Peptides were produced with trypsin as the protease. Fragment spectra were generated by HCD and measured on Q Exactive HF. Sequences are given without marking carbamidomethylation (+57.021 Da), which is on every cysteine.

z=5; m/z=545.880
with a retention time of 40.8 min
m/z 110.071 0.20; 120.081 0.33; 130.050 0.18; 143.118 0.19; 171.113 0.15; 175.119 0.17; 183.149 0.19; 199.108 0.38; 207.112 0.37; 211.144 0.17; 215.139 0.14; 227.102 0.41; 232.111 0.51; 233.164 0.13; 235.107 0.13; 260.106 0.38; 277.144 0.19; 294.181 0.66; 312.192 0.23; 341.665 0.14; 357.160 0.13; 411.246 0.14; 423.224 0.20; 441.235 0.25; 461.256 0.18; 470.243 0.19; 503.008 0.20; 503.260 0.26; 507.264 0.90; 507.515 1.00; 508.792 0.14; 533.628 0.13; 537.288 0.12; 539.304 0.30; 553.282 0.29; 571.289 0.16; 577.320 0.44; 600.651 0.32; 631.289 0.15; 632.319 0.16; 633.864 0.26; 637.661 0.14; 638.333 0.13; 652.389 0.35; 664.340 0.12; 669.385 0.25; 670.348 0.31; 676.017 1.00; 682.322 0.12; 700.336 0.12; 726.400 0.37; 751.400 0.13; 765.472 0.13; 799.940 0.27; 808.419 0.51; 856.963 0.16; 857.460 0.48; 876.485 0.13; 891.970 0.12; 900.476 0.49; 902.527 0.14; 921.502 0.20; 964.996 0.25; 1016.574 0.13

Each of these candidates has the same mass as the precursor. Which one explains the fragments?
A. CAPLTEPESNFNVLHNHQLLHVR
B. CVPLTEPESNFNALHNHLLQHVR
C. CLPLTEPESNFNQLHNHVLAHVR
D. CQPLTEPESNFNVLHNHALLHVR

Option B.

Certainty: 99%
Peak identities:
676.017 y17³⁺
294.181 internal-PLT-H2O
232.111 a2
900.476 y15²⁺
577.320 y9²⁺
227.102 internal-EP
199.108 internal-EP-CO
260.106 b2
726.400 y12²⁺
652.389 y5
120.081 Imm-F
600.651 y15³⁺
539.304 y4
553.282 b5-H2O
799.940 y13²⁺
633.864 y10²⁺
964.996 y16²⁺
441.235 internal-PLTE
669.385 y11²⁺
312.192 internal-PLT
110.071 Imm-H
470.243 b4
183.149 internal-PL-CO
211.144 internal-PL
175.119 y1
571.289 b5
856.963 y14²⁺
508.792 y8²⁺
215.139 internal-LT
411.246 y3
902.527 y7
533.628 y13³⁺
357.160 b3
765.472 y6
1016.574 y8
700.336 b6
682.322 b6-H2O
891.970 y15-NH3²⁺